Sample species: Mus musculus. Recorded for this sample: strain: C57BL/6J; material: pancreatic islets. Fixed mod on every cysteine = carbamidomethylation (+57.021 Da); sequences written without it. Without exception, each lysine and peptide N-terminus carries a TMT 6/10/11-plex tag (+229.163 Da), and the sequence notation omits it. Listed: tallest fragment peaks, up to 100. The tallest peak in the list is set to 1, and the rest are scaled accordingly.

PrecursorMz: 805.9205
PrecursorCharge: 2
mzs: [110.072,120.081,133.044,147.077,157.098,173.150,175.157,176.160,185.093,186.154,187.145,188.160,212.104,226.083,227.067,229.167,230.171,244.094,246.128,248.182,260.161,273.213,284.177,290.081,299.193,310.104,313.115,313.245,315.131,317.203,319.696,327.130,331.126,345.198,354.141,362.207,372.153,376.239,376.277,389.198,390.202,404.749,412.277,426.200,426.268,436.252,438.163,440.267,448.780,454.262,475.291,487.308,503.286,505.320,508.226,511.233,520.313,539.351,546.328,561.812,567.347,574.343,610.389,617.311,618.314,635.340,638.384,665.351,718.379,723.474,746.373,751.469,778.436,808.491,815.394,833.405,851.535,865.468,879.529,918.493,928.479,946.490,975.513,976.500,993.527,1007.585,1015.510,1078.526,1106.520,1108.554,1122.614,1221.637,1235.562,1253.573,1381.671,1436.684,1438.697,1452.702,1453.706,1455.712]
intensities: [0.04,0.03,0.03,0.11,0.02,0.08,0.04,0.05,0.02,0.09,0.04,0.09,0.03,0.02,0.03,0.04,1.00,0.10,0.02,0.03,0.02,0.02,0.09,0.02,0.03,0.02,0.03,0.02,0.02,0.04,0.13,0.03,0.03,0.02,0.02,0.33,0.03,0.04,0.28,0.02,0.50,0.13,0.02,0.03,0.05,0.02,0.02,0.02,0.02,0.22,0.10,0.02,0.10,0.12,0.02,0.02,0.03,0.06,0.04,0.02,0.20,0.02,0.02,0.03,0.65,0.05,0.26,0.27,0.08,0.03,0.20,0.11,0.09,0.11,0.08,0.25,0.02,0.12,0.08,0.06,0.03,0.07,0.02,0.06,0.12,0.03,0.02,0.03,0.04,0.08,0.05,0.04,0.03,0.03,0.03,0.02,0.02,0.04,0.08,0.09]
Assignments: 376.277 -> y_1 +K | 505.320 -> y_2 +E | 665.351 -> y_3 +C | 778.436 -> y_4 +I | 865.468 -> y_5 +S | 993.527 -> y_6 +Q | 1108.554 -> y_7 +N[Deamidated] | 1221.637 -> y_8 +I | 390.202 -> b_1 +C | 503.286 -> b_2 +I | 618.314 -> b_3 +N[Deamidated] | 746.373 -> b_4 +Q | 833.405 -> b_5 +S | 946.490 -> b_6 +I | 1106.520 -> b_7 +C | 1235.562 -> b_8 +E | 487.308 -> y_2-H2O | 975.513 -> y_6-H2O | 976.500 -> y_6-NH3 | 815.394 -> b_5-H2O | 928.479 -> b_6-H2O | 362.207 -> a_1 | 475.291 -> a_2 | 718.379 -> a_4 | 918.493 -> a_6 | 1078.526 -> a_7 | 244.094 -> int N[Deamidated]Q | 290.081 -> int CE | 313.115 -> int N[Deamidated]QS-H2O | 331.126 -> int N[Deamidated]QS | 133.044 -> imm(C(cam)) | 230.171 -> whole tag
Peptide: CIN[Deamidated]QSICEK
P(correct): 99%
Molecular formula: C61[13C]8H117N15[15N]2O22S2
Monoisotopic mass: 1609.8210 Da
Precursor error: +3.4 ppm
Share of listed intensity explained: 59%
Source protein: Attractin (Atrn, Q9WU60)
Protein positions: 1070-1078
Protein's organism: Mus musculus